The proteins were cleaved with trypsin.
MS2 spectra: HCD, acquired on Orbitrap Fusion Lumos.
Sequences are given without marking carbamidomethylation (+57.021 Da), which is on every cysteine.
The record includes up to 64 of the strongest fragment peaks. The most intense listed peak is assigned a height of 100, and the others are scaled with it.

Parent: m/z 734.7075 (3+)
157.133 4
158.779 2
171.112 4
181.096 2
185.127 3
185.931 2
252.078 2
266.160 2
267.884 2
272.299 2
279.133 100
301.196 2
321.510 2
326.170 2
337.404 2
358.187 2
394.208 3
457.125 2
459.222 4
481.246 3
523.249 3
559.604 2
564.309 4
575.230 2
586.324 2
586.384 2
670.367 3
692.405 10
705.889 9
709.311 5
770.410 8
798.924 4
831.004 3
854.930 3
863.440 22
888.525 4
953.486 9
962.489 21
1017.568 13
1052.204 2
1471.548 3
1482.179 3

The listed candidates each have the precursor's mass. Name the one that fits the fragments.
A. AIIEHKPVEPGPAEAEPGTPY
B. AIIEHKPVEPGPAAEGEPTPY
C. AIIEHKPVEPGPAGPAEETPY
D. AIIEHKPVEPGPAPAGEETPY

Best fit: B
The number of matched b and y ions is 10 for A, 13 for B, 10 for C and 9 for D.

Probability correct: 99%
Assigned peaks:
157.133,a_2
185.127,b_2
266.160,internal HK
279.133,y_2
326.170,internal PVE
394.208,internal PGPAA
459.222,y_4-18
523.249,internal PGPAAE
564.309,b_5
586.324,b_11^2
670.367,b_13^2
692.405,b_6
705.889,b_14^2
770.410,b_15^2
798.924,b_16^2
854.930,b_17-17^2
863.440,b_17^2
888.525,b_8
953.486,b_19-18^2
962.489,b_19^2
1017.568,b_9